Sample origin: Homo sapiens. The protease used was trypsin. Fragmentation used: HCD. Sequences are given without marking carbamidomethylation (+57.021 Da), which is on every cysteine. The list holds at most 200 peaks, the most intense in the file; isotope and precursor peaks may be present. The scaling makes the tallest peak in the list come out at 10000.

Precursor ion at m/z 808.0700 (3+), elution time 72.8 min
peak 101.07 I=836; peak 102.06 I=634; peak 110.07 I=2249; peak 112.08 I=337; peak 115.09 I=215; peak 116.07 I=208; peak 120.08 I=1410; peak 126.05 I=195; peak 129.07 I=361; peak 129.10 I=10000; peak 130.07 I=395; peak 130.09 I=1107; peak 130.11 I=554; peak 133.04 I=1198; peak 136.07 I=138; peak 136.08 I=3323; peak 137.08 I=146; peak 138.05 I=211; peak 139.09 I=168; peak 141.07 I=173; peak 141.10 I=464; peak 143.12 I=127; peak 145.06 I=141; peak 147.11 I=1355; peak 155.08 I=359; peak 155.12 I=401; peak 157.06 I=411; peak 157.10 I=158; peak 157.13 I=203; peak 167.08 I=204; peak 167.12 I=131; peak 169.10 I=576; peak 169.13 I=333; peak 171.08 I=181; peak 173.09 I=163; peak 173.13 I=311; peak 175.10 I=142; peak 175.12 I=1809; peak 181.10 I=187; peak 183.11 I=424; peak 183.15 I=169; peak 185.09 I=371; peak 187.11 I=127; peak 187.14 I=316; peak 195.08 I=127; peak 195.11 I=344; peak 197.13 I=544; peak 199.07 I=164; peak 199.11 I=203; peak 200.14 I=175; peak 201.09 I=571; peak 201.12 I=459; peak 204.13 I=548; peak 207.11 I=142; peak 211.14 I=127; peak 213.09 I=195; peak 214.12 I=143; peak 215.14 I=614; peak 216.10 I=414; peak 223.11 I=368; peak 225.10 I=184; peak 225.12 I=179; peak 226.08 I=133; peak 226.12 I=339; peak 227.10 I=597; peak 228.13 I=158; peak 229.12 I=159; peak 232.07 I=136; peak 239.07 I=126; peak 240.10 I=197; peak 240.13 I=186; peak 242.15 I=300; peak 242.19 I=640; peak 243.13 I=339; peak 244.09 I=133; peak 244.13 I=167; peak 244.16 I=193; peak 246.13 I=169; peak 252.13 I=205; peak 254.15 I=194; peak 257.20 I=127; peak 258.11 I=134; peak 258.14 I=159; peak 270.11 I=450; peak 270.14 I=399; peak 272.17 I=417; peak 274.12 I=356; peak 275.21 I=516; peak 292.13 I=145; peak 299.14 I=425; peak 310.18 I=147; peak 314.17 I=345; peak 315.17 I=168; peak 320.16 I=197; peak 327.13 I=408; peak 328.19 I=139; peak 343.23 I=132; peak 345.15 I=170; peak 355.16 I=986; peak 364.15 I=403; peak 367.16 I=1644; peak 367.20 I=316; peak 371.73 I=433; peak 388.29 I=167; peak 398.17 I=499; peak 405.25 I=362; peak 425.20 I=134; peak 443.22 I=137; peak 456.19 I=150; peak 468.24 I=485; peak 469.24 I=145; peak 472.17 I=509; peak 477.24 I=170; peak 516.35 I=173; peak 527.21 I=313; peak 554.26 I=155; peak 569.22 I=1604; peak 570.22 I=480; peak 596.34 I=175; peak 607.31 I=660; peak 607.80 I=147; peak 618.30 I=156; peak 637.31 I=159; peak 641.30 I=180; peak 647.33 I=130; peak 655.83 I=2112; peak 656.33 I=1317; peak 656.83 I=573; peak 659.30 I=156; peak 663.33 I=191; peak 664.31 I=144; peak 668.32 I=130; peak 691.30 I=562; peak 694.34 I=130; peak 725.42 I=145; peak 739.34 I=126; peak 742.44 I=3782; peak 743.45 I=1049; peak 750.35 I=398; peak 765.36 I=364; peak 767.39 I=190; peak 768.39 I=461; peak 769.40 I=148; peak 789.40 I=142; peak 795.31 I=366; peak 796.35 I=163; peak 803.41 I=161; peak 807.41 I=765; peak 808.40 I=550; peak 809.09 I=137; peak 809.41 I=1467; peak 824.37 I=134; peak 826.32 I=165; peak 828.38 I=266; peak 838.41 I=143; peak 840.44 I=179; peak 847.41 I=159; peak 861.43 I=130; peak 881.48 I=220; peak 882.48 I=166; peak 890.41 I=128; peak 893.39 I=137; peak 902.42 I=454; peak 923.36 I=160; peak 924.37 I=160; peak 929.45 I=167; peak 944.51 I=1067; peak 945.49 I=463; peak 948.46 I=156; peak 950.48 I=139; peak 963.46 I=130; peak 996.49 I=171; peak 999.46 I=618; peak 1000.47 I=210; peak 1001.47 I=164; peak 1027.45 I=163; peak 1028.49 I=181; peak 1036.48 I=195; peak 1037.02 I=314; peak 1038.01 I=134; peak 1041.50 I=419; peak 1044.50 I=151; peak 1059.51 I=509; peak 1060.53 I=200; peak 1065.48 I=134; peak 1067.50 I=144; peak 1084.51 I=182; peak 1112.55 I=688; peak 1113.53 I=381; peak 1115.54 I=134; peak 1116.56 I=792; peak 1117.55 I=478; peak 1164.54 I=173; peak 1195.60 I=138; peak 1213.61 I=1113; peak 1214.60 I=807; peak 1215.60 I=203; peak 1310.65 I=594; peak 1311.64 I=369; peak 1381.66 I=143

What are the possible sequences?
- IKYYAELCAPPGN(+0.98)SDPEQLKK (99%)

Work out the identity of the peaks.
m/z 101.07: Imm-Q
m/z 102.06: Imm-E
m/z 129.10: y1-18
m/z 130.09: y1-17
m/z 130.11: y1-18 isotope
m/z 133.04: Imm-C(cam)
m/z 136.08: Imm-Y
m/z 137.08: Imm-Y isotope
m/z 147.11: y1
m/z 242.19: b2
m/z 252.13: internal PPG
m/z 257.20: y2-18
m/z 270.11: internal PGN(+0.98)
m/z 275.21: y2
m/z 314.17: internal AEL
m/z 355.16: internal PEQ
m/z 364.15: internal YAE
m/z 367.16: internal PPGN(+0.98)
m/z 371.73: y6(2+)
m/z 388.29: y3
m/z 398.17: internal YYA
m/z 405.25: b3
m/z 468.24: internal PEQL
m/z 469.24: internal PEQL isotope
m/z 472.17: internal PGN(+0.98)SD
m/z 477.24: internal YAEL
m/z 516.35: y4
m/z 527.21: internal YYAE
m/z 569.22: internal PPGN(+0.98)SD
m/z 570.22: internal PPGN(+0.98)SD isotope
m/z 596.34: internal PEQLK
m/z 607.31: y11(2+)
m/z 647.33: y12-17(2+)
m/z 655.83: y12(2+)
m/z 656.33: y12(2+) isotope
m/z 725.42: y6-17
m/z 742.44: y6
m/z 743.45: y6 isotope
m/z 768.39: b6
m/z 769.40: b6 isotope
m/z 840.44: y7-17
m/z 881.48: b7
m/z 882.48: b7 isotope
m/z 944.51: y8
m/z 1041.50: b8
m/z 1065.48: b19-18(2+)
m/z 1112.55: b9
m/z 1116.56: y10
m/z 1195.60: y11-18
m/z 1213.61: y11
m/z 1214.60: y11 isotope
m/z 1215.60: y11 2nd isotope
m/z 1310.65: y12

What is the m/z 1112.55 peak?
The annotation at m/z 1112.55 is b9, which stands for the first 9 residues (IKYYAELCA), charge 1+.

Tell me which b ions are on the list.
b2, b3, b6, b7, b8 and b9.